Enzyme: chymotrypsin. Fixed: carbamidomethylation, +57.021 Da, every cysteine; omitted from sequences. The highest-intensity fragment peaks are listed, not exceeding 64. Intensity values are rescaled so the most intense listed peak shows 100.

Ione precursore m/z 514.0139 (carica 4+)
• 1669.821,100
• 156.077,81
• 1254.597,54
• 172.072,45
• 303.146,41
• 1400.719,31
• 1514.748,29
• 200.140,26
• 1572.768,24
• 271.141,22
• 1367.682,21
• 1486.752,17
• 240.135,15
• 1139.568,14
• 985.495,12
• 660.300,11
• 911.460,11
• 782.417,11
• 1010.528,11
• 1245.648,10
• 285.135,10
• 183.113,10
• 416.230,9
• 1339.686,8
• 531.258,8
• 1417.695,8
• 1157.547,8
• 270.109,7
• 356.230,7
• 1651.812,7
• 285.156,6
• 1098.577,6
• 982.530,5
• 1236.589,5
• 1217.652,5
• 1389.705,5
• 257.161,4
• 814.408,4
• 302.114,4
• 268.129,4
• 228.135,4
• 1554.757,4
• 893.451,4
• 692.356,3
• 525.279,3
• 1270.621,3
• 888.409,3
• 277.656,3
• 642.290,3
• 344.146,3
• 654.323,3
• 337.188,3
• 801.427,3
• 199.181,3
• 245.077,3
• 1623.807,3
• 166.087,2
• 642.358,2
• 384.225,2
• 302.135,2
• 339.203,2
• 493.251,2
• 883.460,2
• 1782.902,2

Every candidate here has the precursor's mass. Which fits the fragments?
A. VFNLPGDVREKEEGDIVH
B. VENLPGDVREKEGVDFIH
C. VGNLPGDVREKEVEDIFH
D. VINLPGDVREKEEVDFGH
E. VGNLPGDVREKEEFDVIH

Answer: C

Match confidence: 0.99
Peaks accounted for:
  156.077 y1
  303.146 y2
  416.230 y3
  531.258 y4
  660.300 y5
  888.409 y7
  1400.719 y11
  1572.768 y13
  1669.821 y14
  1782.902 y15
  271.141 b3
  384.225 b4
  285.135 y2-H2O
  642.290 y5-H2O
  692.356 y11-NH3^2+
  1554.757 y13-H2O
  1651.812 y14-H2O
  356.230 a4
  172.072 int. GN
  200.140 int. NL-CO
  228.135 int. NL
  245.077 int. ED
  270.109 int. PGD
  285.156 int. GNL
  344.146 int. VED
  525.279 int. PGDVR
  654.323 int. PGDVRE